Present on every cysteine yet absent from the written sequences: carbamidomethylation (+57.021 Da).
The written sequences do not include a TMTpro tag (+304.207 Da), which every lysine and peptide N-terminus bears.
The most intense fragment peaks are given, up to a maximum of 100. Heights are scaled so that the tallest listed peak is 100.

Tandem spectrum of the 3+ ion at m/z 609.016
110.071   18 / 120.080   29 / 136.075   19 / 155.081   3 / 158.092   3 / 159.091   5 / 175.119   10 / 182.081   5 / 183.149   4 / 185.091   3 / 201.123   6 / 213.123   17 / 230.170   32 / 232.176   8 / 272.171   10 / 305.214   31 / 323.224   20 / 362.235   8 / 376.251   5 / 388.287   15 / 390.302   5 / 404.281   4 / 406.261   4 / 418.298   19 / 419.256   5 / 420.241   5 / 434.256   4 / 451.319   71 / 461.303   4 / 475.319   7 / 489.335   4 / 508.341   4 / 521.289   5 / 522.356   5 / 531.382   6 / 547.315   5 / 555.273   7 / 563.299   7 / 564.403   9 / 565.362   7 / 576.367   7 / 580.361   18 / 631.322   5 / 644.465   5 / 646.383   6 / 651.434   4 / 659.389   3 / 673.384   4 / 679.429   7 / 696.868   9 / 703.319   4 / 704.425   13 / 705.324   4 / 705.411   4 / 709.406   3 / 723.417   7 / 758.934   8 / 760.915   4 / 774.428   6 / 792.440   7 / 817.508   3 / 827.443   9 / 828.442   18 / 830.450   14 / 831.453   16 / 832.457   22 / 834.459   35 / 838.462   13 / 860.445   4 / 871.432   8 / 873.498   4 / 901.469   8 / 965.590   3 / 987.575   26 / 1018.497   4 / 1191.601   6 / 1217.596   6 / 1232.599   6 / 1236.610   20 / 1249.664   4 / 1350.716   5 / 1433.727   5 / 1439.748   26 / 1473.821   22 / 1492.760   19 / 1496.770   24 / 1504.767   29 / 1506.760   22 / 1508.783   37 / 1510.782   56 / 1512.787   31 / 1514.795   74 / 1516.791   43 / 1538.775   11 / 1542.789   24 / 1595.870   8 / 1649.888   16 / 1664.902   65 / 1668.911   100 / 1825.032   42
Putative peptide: GITFDSGGISIK and a sodium ion in place of a proton (+21.982 Da), position not fixed by the fragments
Match confidence: 40%
Neutral mass: 1824.026 Da
Peak annotations:
  120.080 imm F
  305.214 whole tag
  362.235 b1
  451.319 y1
  475.319 b2
  564.403 y2
  576.367 b3
  651.434 y3
  860.445 b5
  965.590 y7
  1249.664 y9
  1350.716 y10
  1825.032 precursor

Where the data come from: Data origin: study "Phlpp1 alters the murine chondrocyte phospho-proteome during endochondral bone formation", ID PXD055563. Organism(s): Mus musculus. Recorded for this sample: material: chondrocytes; extract: total protein (unenriched); fraction: 02. Proteolytic enzyme: trypsin. What were the spectra measured on? Orbitrap Fusion Lumos.